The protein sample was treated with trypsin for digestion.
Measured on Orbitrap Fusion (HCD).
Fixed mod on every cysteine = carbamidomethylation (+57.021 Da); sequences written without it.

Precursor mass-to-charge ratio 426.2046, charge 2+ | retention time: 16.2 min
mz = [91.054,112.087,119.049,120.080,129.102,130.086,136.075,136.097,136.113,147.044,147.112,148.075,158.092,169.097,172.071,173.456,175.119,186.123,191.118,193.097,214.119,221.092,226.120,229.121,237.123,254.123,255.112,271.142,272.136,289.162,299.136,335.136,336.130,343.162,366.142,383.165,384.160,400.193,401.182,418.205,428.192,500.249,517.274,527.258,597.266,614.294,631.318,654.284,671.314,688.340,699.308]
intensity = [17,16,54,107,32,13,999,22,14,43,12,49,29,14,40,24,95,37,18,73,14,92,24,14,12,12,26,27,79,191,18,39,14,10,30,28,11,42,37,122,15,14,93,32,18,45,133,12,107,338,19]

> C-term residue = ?
R = arginine.

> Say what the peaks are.
175.119 is y1 +R, 289.162 is y2 +N, 418.205 is y3 +E, 517.274 is y4 +V, 631.318 is y5 +N, 688.340 is y6 +G, 221.092 is b2 +YG, 335.136 is b3 +N, 158.092 is y1-NH3, 272.136 is y2-NH3, 400.193 is y3-H2O, 401.182 is y3-NH3, 500.249 is y4-NH3, 614.294 is y5-NH3, 671.314 is y6-NH3, 193.097 is a2, 172.071 is GN internal, 186.123 is NV-CO internal, 214.119 is NV internal, 271.142 is GNV internal, 343.162 is NVE internal, 112.087 is imm. R-NH3, 136.075 is imm. Y

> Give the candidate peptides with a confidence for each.
YGNVENR - high, 99%

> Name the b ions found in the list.
b2 and b3.

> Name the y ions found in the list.
y1, y2, y3, y4, y5 and y6.

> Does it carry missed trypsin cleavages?
None present.

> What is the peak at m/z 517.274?
It is y4 at m/z 517.274: the last 4 residues (VENR), charge 1+.